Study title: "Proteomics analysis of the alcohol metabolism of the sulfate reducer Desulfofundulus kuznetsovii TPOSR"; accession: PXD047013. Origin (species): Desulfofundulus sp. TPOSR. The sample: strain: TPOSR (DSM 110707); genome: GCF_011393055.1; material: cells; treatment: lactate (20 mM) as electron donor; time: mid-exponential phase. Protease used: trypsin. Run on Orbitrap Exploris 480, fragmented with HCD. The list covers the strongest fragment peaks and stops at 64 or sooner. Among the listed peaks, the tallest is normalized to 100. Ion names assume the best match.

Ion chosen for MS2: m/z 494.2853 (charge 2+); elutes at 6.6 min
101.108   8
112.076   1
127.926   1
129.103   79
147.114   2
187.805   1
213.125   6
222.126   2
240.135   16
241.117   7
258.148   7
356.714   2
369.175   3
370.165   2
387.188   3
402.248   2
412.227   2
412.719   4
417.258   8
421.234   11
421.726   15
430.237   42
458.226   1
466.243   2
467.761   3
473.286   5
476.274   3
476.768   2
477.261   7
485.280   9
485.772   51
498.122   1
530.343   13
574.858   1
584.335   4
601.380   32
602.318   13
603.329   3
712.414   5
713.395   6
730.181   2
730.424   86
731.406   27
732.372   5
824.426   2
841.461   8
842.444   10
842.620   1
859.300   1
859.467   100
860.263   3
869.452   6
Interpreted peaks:
* 147.114 = y1 +K
* 417.258 = y3 +NR
* 530.343 = y4 +L
* 601.380 = y5 +A
* 730.424 = y6 +E
* 859.467 = y7 +E
* 430.237 = y7(2+)
* 258.148 = b2 +KE
* 387.188 = b3 +E
* 458.226 = b4 +A
* 841.461 = b7 +LNR
* 421.234 = b7(2+)
* 129.103 = y1-H2O
* 712.414 = y6-H2O
* 713.395 = y6-NH3
* 356.714 = y6-H2O(2+)
* 842.444 = y7-NH3
* 421.726 = y7-NH3(2+)
* 240.135 = b2-H2O
* 241.117 = b2-NH3
* 369.175 = b3-H2O
* 370.165 = b3-NH3
* 824.426 = b7-NH3
* 412.227 = b7-H2O(2+)
* 412.719 = b7-NH3(2+)
* 101.108 = a1
* 485.280 = p-H2O(2+)
* 485.772 = p-NH3(2+)
Plausible peptides:
1) KEEALNRK [0.99]
Modified residues: none | Calculated mass: 986.5509 Da | Error: +5.2 ppm | Explained intensity: 84% | Observed mass: 986.556 Da